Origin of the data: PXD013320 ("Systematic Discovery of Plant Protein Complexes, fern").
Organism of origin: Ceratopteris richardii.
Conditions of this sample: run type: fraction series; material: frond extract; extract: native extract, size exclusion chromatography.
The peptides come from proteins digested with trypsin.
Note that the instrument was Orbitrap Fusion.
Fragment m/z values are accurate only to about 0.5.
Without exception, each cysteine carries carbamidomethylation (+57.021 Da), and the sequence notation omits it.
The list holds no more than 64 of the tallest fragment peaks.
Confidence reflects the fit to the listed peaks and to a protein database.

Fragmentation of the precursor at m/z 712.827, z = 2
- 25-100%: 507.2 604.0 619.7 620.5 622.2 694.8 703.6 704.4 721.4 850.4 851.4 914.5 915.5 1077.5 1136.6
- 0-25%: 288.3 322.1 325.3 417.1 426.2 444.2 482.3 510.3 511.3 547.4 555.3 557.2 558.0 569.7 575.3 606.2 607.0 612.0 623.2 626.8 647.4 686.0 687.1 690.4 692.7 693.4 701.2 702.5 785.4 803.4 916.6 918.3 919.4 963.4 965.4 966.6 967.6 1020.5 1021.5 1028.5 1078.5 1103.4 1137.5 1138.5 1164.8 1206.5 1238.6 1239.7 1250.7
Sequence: MSEGGIEVDGQFR
Estimated probability: 99%
Formula: C59H93N17O22S
Share of listed intensity explained: 49%
Source protein: monodehydroascorbate reductase (NADH) (KP509_35G042000, A0A8T2QGE2)
Location: 329-341
Neutral mass: 1423.639 Da
Peak assignments:
- 322.1: y2+
- 507.2: y4+
- 622.2: y5+
- 721.4: y6+
- 850.4: y7+
- 963.4: y8+
- 482.3: y8++
- 1020.5: y9+
- 1077.5: y10+
- 1206.5: y11+
- 604.0: y11++
- 647.4: y12++
- 575.3: b6+
- 803.4: b8+
- 918.3: b9+
- 1103.4: b11+
- 1250.7: b12+
- 444.2: b5-H2O+
- 557.2: b6-H2O+
- 785.4: b8-H2O+
- 703.6: parent-H2O++
- 558.0: b6-H2O+ isotope
- 623.2: y5+ isotope
- 851.4: y7+ isotope
- 919.4: b9+ isotope
- 1078.5: y10+ isotope